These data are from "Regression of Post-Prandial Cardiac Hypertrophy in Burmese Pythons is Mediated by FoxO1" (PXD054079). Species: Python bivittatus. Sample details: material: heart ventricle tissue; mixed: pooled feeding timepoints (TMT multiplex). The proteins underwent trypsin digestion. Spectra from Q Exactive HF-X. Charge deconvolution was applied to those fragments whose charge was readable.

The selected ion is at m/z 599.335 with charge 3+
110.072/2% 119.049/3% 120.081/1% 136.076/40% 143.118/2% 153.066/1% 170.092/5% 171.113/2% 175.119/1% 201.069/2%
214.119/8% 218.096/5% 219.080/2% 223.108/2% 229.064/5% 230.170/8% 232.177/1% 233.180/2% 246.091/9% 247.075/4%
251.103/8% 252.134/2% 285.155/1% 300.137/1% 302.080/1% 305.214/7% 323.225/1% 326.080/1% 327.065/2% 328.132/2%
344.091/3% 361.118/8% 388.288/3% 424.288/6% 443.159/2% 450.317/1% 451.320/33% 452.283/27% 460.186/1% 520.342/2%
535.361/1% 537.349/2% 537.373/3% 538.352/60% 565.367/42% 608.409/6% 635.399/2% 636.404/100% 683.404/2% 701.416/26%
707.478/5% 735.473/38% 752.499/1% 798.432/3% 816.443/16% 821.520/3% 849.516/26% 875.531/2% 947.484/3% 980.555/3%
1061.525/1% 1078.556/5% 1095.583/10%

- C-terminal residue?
  K = lysine.

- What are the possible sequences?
  (tmtpro)-FLAVNMDYSK(tmtpro)
P(correct): 99%

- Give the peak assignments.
  120.081 (imm. F), 136.076 (imm. Y), 143.118 (internal-AV-28), 171.113 (internal-AV), 214.119 (internal-VN), 218.096 (internal-NM-28), 219.080 (internal-MD-28), 223.108 (internal-YS-28), 246.091 (internal-NM), 247.075 (internal-MD), 251.103 (internal-YS), 285.155 (internal-AVN), 305.214 (intact tag), 361.118 (internal-NMD), 424.288 (a1), 451.320 (y1), 452.283 (b1), 460.186 (internal-VNMD), 520.342 (y2-18), 537.373 (a2), 538.352 (y2), 565.367 (b2), 608.409 (a3), 636.404 (b3), 683.404 (y3-18), 701.416 (y3), 707.478 (a4), 735.473 (b4), 798.432 (y4-18), 816.443 (y4), 821.520 (a5), 849.516 (b5), 947.484 (y5), 980.555 (b6), 1061.525 (y6), 1078.556 (b7-17), 1095.583 (b7)

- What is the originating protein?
  Cytochrome c oxidase subunit NDUFA4 (NDUFA4, A0A9F2R0L8), residues 56 to 65.

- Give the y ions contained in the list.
  y1, y2, y3, y4, y5 and y6.

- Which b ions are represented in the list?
  b1, b2, b3, b4, b5, b6 and b7.